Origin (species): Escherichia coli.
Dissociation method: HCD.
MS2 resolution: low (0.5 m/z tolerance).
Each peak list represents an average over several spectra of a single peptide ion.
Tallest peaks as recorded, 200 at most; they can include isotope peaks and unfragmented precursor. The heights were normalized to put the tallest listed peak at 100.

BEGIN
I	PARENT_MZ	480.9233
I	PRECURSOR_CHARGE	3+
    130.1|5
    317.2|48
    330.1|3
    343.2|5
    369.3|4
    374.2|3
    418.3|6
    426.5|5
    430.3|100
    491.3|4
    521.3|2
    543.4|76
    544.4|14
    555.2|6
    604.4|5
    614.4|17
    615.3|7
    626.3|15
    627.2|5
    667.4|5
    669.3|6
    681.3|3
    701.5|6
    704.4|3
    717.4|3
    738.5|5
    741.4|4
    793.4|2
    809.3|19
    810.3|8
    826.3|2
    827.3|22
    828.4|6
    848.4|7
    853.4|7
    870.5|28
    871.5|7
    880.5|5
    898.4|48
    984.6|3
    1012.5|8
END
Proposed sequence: AGERPDNSAIIAAR
Confidence: 90%
Next best: none
Modifications: none | Monoisotopic mass: 1439.7481 Da | Matched intensity: 74% | Protein match: Ion-translocating oxidoreductase complex subunit C (rsxC, P77611) | Location: 515-528 | Residues whose order the peaks leave open: A1-D6, A12-R14
Matched peaks: y3 = 317.2, y4 = 430.3, y5 = 543.4, y6 = 614.4, y7 = 701.5, b6 = 626.3, b8 = 827.3, b9 = 898.4, b8-18 = 809.3, b9-18 = 880.5, y5 13C = 544.4, y6 13C = 615.3, b6 13C = 627.2, b8-18 13C = 810.3, b8 13C = 828.4